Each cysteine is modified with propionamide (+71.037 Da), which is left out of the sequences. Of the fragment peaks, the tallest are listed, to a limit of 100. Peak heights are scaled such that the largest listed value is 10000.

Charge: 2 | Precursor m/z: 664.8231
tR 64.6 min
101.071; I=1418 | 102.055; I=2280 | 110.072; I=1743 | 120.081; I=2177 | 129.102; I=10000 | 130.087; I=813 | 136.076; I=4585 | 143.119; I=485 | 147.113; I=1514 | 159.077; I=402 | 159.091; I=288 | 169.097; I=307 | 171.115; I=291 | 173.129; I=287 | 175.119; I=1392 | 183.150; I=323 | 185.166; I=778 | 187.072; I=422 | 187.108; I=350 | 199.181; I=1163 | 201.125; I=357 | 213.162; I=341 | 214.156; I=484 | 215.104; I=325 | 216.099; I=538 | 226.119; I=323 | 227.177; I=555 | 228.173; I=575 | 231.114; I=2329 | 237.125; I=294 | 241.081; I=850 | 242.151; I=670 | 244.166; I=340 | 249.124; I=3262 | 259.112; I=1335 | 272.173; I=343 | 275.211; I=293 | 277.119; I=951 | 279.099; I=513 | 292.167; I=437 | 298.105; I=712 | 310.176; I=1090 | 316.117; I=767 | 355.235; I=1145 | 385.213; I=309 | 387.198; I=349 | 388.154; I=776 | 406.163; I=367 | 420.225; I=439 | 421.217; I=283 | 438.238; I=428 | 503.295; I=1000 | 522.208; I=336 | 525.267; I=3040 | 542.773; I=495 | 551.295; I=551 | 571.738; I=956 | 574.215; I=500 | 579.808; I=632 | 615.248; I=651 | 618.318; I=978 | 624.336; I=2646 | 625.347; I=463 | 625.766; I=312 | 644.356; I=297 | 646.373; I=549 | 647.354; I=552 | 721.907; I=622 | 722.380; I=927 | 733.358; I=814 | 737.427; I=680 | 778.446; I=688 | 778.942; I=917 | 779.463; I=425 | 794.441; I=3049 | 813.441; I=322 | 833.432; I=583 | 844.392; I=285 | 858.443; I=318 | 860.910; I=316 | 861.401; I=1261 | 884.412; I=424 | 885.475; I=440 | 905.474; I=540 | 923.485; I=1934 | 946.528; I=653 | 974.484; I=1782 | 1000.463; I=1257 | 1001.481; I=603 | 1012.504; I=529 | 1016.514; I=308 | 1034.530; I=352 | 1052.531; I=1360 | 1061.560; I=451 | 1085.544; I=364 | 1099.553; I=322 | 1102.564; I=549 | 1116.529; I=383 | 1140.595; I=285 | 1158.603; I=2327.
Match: EFEEGLVSQYK
Confidence in the match: 99%
Also possible: none found
Formula: C60H89N13O21; Calculated mass: 1327.6296 Da; Mass error: +1.5 ppm; Matched intensity: 51%; Bond coverage: 9 of 10; Organism: Homo sapiens; Neutral mass: 1327.632 Da
Fragment annotation: 101.07 (Q immonium), 102.06 (a1), 120.08 (F immonium), 129.10 (y1-H2O), 130.09 (y1-NH3), 136.08 (Y immonium), 147.11 (y1), 249.12 (a2), 259.11 (b2-H2O), 277.12 (b2), 292.17 (y2-H2O), 298.11 (EEG-H2O internal), 310.18 (y2), 316.12 (EEG internal), 388.15 (b3-H2O), 406.16 (b3), 420.23 (y3-H2O), 438.24 (y3), 525.27 (y4), 574.22 (b5-H2O), 624.34 (y5), 737.43 (y6), 794.44 (y7), 905.47 (y8-H2O), 923.49 (y8), 1052.53 (y9)

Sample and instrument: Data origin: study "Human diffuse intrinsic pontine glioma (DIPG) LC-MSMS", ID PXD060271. Source organism: Homo sapiens. The study examines how H3.3K27M oncohistones drive CREB5/ID1 expression to sustain stem-like states in diffuse intrinsic pontine glioma (DIPG) cells, and how CREB5 works with the chromatin remodeler BRG1. This dataset is an anti-Flag immunoprecipitation mass spectrometry experiment in DIPG cells, comparing a Flag-tagged bait with an empty vector control. Protein digestion was performed with trypsin. MS instrument: Q Exactive HF | fragmentation: HCD.